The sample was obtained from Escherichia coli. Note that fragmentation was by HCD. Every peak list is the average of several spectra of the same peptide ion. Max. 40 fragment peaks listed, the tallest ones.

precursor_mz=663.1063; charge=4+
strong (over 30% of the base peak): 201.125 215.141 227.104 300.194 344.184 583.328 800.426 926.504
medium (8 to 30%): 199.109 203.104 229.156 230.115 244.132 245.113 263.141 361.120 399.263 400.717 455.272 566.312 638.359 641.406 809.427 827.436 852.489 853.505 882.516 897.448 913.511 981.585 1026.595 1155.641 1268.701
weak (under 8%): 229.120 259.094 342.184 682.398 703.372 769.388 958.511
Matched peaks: 263.14 y(2) +PF; 566.31 y(4) +RF; 703.37 y(5) +H; 800.43 y(6) +P; 400.72 y(6) 2+; 913.51 y(7) +L; 1026.60 y(8) +L; 1155.64 y(9) +E; 203.10 b(2) +TT; 769.39 b(7); 897.45 b(8) +Q; 682.40 y(11)-H2O 2+
Suggested sequence: TTNTHTLQIEEILELLPHRFPF 99%
Bond coverage: 10 of 21
Taxon: Escherichia coli
Order not fixed by the main ion series: N3-L7, I9-L13, R19-F20, P21-F22